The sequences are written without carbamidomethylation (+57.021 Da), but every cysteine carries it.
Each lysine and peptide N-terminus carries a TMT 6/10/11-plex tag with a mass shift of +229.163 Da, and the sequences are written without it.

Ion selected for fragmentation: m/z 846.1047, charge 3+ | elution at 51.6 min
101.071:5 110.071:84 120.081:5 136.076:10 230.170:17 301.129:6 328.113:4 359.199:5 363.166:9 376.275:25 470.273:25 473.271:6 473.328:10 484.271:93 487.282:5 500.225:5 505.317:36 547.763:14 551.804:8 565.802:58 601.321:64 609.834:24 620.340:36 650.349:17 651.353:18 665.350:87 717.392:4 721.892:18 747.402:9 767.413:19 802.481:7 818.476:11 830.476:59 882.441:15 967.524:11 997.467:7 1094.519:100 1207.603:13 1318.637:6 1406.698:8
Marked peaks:
mz,ion
376.275,y1
505.317,y2
767.413,y4
882.441,y5
997.467,y6
1094.519,y7
547.763,y7^2+
1207.603,y8
1406.698,y10
473.271,b2
620.340,b3
717.392,b4
830.476,b5
484.271,b6^2+
565.802,b7^2+
601.321,b8^2+
665.350,b9^2+
721.892,b10^2+
1318.637,y9-NH3
802.481,a5
301.129,int(HY)
328.113,int(PDD)
363.166,int(YAQ)
500.225,int(HYAQ)
101.071,Imm-Q
110.071,Imm-H
120.081,Imm-F
136.076,Imm-Y
230.170,whole tag
Candidates:
  GWFPLHYAQLPDDFDEK | 99%
Mods: only the fixed ones; Formula: C115[13C]8H172N24[15N]2O32; Theoretical neutral mass: 2535.2840 Da; Error: +3.3 ppm; Intensity explained: 85%; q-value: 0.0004; Source protein: Glycine betaine/L-proline ABC transporter substrate-binding protein ProX (proX, A0A6P1ZF96); Residues: 88-104; Neutral mass: 2535.292 Da; Termini: one end was not made by the enzyme; Stretches of unproven order: G1-W2, F14-D15

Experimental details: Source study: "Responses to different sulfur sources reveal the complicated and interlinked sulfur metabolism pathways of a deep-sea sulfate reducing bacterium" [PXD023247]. The origin of the sample is Oceanidesulfovibrio marinus. Sample details: run type: fraction series; strain: CS1; material: cells. The proteins were cleaved with trypsin. Instrument used: Q Exactive Plus. Fragmentation used: HCD.